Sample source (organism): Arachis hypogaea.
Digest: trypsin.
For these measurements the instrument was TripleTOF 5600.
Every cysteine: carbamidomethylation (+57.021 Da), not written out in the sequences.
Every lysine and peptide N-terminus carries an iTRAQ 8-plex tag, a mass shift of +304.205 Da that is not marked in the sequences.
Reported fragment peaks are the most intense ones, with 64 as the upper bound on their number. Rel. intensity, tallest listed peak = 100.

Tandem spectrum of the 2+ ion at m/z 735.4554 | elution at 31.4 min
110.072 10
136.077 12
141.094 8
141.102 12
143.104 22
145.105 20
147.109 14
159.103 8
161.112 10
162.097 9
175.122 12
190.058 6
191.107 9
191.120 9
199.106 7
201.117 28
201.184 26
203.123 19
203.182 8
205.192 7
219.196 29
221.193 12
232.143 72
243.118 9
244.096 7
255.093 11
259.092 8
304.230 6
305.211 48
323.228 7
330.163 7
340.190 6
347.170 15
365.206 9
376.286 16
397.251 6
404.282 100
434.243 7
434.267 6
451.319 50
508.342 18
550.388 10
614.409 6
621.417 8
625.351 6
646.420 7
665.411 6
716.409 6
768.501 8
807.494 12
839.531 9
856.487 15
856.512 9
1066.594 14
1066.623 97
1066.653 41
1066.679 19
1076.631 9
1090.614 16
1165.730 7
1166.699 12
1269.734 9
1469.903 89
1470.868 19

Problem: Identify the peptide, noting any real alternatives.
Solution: VPIPSVILN(deam)GR [0.99]

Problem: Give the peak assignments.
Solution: 175.122 (y1) | 232.143 (y2) | 305.211 (cleaved tag) | 347.170 (y3) | 376.286 (a1) | 404.282 (b1) | 614.409 (b3) | 856.487 (y8) | 1066.623 (y10) | 1469.903 (precursor)

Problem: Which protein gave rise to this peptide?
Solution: Catalase (Ahy_A07g034852, A0A445CCX1), residues 406 to 416.